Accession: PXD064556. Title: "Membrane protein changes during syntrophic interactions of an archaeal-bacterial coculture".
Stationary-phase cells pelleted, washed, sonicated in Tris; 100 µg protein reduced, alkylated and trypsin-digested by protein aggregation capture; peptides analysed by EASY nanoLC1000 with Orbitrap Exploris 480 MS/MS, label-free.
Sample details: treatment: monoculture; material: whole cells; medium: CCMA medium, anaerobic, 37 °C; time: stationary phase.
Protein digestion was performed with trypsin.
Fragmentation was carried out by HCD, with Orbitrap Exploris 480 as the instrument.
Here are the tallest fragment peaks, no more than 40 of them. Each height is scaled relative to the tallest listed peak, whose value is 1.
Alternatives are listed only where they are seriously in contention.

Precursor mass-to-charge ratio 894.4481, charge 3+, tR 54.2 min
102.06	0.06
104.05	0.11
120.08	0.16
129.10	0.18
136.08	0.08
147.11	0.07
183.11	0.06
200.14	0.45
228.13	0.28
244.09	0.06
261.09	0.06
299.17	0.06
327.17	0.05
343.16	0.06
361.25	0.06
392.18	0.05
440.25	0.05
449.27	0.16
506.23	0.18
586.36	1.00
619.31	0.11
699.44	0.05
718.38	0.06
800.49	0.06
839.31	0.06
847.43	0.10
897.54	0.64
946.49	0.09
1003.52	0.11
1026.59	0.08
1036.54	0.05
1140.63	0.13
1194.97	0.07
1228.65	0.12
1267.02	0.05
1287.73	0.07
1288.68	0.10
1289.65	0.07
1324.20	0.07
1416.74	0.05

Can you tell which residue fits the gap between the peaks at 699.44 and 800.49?
The residue matching the gap of 101.05 is threonine (T), residue mass 101.05.

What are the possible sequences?
NIYDIVEVGMMEFNEPTIPQTIK
How sure: 0.99

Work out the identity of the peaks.
m/z 102.06: imm. E
m/z 104.05: imm. M
m/z 120.08: imm. F
m/z 129.10: y1-H2O
m/z 136.08: imm. Y
m/z 147.11: y1
m/z 200.14: a2
m/z 228.13: b2
m/z 244.09: int. NE
m/z 261.09: int. ME
m/z 327.17: int. PQT
m/z 361.25: y3
m/z 392.18: int. IYD
m/z 440.25: int. TIPQ
m/z 449.27: y8(2+)
m/z 506.23: b4
m/z 586.36: y5
m/z 619.31: b5
m/z 699.44: y6
m/z 718.38: b6
m/z 800.49: y7
m/z 847.43: b7
m/z 897.54: y8
m/z 946.49: b8
m/z 1003.52: b9
m/z 1026.59: y9
m/z 1140.63: y10
m/z 1416.74: y12

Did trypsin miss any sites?
None present.

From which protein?
Sirohydrochlorin cobaltochelatase (cbiX, P61819, Methanococcus maripaludis), residues 31 to 53.

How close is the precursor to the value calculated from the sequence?
Theoretical m/z 894.4449; mass error +3.6 ppm.

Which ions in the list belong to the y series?
y1, y3, y5, y6, y7, y8, y9, y10 and y12.